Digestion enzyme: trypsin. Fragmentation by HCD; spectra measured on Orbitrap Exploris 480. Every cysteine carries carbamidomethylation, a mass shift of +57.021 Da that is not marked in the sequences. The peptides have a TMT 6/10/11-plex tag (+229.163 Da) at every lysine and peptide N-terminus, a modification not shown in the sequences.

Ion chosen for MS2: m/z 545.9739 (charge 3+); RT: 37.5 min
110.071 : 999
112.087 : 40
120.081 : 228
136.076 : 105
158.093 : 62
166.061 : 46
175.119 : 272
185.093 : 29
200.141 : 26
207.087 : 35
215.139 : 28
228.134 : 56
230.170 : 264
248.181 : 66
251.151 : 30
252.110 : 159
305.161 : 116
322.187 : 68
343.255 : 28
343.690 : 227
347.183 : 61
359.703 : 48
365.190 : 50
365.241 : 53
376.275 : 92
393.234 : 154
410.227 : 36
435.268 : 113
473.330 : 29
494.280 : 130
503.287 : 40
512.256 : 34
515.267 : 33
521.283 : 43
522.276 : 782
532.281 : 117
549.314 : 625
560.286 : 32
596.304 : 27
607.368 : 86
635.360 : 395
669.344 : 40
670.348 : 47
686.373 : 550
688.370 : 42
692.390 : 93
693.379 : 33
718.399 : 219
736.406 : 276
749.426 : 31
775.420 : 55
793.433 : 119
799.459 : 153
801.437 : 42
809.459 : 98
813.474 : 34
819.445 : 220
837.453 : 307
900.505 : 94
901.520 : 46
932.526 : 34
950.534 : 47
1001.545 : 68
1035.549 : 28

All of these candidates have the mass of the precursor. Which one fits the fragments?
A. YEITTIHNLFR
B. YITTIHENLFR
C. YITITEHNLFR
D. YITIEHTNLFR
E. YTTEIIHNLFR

A, which is YEITTIHNLFR.

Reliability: 99%
Annotation: y1 = 175.12, y2 = 322.19, y3 = 435.27, y4 = 549.31, y5 = 686.37, y5++ = 343.69, y6 = 799.46, y7 = 900.51, y8 = 1001.55, b1 = 393.23, b2 = 522.28, b3 = 635.36, b4 = 736.41, b5 = 837.45, b6 = 950.53, y1-NH3 = 158.09, y2-NH3 = 305.16, y5-NH3 = 669.34, b4-H2O = 718.40, b5-H2O = 819.45, b6-H2O = 932.53, a1 = 365.24, a2 = 494.28, a3 = 607.37, a5 = 809.46, internal-NL-CO = 200.14, internal-IT = 215.14, internal-NL = 228.13, internal-IH = 251.15, internal-HN = 252.11, internal-IHN = 365.19, imm H = 110.07, imm R-NH3 = 112.09, imm F = 120.08, imm Y = 136.08, intact tag = 230.17